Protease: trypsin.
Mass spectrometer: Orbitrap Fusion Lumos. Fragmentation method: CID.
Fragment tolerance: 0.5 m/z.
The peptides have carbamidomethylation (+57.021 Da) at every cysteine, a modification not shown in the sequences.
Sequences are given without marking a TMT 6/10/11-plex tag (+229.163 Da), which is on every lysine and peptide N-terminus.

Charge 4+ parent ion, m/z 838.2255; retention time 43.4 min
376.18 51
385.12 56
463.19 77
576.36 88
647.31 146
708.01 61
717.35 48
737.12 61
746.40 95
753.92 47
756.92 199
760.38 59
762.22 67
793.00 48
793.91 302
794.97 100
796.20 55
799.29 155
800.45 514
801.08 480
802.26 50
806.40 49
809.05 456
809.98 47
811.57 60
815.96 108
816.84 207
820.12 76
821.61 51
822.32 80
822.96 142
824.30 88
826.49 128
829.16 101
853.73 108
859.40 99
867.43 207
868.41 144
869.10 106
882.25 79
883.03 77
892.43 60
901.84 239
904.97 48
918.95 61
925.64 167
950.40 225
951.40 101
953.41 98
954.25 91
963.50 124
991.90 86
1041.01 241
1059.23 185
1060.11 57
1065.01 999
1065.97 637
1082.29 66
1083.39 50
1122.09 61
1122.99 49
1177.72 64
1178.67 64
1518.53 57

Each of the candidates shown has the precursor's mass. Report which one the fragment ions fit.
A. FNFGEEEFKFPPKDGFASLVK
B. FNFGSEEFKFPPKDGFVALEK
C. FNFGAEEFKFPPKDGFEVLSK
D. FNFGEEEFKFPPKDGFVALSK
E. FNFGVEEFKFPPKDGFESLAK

Final answer: D, FNFGEEEFKFPPKDGFVALSK. Tally of matched b and y ions: 22 for A, 6 for B, 11 for C, 27 for D and 9 for E.

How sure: almost certain, 99%
Peaks accounted for: 376.18 -> y1, 576.36 -> y3, 647.31 -> y4, 746.40 -> y5, 760.38 -> y10++, 793.91 -> b9++, 801.08 -> b14+++, 806.40 -> b5-H2O, 809.05 -> y11++, 824.30 -> b5, 867.43 -> b10++, 869.10 -> b16+++, 901.84 -> b17+++, 904.97 -> y18+++, 925.64 -> b18+++, 950.40 -> y7, 951.40 -> y7 13C, 953.41 -> b6, 963.50 -> b19+++, 991.90 -> y20+++, 1082.29 -> b7, 1083.39 -> b7 13C